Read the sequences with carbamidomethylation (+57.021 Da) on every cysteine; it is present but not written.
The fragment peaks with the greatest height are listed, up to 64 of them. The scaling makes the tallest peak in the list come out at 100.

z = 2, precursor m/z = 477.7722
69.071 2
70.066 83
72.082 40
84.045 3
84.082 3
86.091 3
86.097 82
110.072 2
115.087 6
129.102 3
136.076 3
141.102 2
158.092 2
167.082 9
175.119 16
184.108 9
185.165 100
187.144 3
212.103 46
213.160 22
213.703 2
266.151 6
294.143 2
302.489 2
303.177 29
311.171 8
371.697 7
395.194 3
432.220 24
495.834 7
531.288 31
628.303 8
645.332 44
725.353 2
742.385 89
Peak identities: y1 +R = 175.12 | y3 +GA = 303.18 | y4 +E = 432.22 | y5 +V = 531.29 | y5++ = 266.15 | y6 +N = 645.33 | y7 +P = 742.39 | y7++ = 371.70 | b2 +VI = 213.16 | y1-NH3 = 158.09 | y6-NH3 = 628.30 | y7-NH3 = 725.35 | a2 = 185.17 | internal PN-CO = 184.11 | internal PN = 212.10 | internal PNV = 311.17 | imm P = 70.07 | imm V = 72.08 | imm E-H2O = 84.05 | imm L/I = 86.10
Suggested sequence: VIPNVEGAR, high
Monoisotopic mass: 953.5294 Da | Error: +0.4 ppm | Intensity explained: 93% | Bonds covered: 6 of 8 | Neutral mass: 953.530 Da | Order taken from the database: V1-I2, G7-A8

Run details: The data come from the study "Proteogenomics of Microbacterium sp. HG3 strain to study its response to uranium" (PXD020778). Sample species: Microbacterium sp. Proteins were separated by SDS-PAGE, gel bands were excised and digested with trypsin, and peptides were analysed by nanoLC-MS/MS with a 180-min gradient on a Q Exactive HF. enzyme=trypsin. Instrument: Q Exactive HF.